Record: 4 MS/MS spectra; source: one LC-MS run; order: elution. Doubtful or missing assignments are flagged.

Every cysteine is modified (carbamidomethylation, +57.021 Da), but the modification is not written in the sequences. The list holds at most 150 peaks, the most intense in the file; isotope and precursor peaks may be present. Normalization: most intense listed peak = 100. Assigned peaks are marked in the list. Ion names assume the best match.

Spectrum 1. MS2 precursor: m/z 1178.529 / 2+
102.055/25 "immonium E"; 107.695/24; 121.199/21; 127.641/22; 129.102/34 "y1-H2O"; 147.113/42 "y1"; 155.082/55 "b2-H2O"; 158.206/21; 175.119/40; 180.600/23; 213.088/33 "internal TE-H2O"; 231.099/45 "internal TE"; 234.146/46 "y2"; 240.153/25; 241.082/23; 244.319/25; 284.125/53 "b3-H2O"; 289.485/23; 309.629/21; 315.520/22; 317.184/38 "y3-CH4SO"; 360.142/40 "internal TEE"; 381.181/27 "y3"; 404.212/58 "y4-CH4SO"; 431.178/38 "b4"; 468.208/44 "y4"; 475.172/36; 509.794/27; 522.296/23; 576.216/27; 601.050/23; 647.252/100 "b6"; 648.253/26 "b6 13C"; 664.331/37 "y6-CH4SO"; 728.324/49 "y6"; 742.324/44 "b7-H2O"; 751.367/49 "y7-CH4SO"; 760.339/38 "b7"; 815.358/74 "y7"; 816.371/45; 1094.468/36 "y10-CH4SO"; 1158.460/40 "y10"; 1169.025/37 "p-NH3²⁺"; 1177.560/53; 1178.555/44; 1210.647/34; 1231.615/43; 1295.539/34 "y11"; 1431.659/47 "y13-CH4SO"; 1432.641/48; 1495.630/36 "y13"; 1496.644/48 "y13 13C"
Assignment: ATEETDIVSLHNNDSPYSM[Oxidation]SK selected as M+2 (99%)
Monoisotopic mass: 2353.0380 Da
Explained intensity: 65%
Protein match: 3-beta hydroxysteroid dehydrogenase/isomerase family protein (L490_4997, A0ABR4RFC8)
Position in protein: 141-161
Organism: Bordetella bronchiseptica

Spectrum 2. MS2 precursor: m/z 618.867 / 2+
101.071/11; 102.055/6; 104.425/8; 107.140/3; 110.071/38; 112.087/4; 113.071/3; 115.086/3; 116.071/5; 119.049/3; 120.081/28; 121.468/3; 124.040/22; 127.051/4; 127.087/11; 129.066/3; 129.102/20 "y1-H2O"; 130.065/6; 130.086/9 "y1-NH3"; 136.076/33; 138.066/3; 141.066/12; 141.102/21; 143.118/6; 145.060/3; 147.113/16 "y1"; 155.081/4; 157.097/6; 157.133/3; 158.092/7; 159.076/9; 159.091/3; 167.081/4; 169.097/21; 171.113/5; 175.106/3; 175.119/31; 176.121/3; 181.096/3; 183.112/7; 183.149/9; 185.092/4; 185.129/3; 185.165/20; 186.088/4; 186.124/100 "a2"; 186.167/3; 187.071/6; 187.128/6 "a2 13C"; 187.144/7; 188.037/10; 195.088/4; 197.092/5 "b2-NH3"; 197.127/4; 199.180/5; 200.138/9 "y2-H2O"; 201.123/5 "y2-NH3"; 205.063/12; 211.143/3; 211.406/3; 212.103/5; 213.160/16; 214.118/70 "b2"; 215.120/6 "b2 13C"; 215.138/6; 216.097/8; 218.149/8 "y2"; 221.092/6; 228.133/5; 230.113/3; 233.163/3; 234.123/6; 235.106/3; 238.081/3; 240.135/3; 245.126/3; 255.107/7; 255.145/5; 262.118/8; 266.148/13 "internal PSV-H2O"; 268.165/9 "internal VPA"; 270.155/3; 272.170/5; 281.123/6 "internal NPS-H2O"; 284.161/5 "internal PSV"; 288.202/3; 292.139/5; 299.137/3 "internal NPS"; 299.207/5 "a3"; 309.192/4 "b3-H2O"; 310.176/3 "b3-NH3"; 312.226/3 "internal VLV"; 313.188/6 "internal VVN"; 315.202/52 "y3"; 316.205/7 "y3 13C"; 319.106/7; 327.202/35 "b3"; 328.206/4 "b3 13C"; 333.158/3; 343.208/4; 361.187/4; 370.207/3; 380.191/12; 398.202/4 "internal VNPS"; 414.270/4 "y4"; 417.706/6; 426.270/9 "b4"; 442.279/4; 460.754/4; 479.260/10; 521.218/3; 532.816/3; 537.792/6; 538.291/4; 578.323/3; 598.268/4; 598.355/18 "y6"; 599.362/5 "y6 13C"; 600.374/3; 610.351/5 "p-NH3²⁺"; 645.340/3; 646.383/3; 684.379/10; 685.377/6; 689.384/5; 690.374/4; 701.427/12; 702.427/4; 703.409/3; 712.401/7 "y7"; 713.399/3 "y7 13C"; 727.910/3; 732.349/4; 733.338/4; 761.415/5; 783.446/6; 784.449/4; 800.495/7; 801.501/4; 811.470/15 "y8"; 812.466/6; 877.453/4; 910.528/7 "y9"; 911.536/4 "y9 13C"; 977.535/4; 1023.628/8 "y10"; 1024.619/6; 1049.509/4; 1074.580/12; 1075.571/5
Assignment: NVLVVNPSVPAK (99%)
Monoisotopic mass: 1235.7238 Da
Explained intensity: 40%
Protein match: Tripartite tricarboxylate transporter family receptor (L490_0923, A0ABR4RGP8)
Position in protein: 132-143
Organism: Bordetella bronchiseptica

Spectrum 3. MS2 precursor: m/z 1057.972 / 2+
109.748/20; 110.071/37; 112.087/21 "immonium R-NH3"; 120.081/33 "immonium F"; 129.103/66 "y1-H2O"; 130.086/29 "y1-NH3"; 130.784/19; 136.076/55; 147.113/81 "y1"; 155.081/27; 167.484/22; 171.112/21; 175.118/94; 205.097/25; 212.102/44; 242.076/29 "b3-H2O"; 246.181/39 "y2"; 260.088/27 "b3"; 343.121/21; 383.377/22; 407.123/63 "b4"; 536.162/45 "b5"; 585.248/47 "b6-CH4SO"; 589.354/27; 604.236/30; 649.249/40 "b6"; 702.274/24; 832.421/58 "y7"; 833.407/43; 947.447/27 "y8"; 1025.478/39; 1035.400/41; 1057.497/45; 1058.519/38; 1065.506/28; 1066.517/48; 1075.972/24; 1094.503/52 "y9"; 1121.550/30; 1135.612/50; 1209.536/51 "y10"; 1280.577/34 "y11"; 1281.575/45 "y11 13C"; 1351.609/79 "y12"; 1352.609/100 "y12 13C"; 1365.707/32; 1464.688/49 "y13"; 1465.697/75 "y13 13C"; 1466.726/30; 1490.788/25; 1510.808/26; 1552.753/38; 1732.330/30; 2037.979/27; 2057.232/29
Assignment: DSGM[Oxidation]ELLAADFDERDDAVK selected as M+2 (99%)
Monoisotopic mass: 2111.9317 Da
Explained intensity: 50%
Protein match: Phosphoenolpyruvate synthase (ppsA, A0ABR4RGW5)
Position in protein: 711-729
Organism: Bordetella bronchiseptica

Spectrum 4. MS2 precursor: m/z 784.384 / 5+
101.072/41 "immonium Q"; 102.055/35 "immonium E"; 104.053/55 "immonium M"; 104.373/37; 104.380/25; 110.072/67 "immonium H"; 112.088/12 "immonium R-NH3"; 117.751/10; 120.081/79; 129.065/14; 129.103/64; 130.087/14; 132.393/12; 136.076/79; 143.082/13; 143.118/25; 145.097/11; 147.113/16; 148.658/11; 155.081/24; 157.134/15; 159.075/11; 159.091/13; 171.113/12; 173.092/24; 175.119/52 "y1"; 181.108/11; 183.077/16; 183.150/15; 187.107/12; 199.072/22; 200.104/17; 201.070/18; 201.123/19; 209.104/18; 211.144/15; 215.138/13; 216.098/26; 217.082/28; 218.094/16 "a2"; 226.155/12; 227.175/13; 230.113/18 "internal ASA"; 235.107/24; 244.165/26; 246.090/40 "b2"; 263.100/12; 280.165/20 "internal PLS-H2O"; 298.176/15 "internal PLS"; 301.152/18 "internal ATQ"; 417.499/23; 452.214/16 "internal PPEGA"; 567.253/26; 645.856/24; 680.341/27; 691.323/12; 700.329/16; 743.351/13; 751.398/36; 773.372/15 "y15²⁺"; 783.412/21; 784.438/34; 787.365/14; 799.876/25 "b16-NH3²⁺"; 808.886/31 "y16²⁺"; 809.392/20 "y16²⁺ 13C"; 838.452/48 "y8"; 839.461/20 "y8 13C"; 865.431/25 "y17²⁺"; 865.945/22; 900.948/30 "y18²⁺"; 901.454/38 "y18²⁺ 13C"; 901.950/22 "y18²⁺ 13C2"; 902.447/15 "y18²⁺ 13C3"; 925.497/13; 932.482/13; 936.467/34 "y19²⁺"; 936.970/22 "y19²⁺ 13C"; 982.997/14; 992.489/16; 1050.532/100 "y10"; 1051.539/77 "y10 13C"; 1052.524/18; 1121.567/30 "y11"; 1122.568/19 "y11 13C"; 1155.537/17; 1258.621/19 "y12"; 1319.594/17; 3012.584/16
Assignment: MNTNTPAHPPEGAPLSEATQAALASAEHAPDSPGATHIR selected as M+2 (80%); or MNTN[Deamidated]TPAHPPEGAPLSEATQAALASAEHAPDSPGATHIR selected as M+1 (5%)
The 1 Da shift has two readings: isotope or deamidation.
Protein match: tRNA (guanine-N(7)-)-methyltransferase (trmB, Q7WQ22)
Position in protein: 1-39
Organism: Bordetella bronchiseptica

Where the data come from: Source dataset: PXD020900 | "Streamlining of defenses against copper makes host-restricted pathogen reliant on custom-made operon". Species of origin: Bordetella bronchiseptica. Digestion was done with trypsin. The instrument was Q Exactive.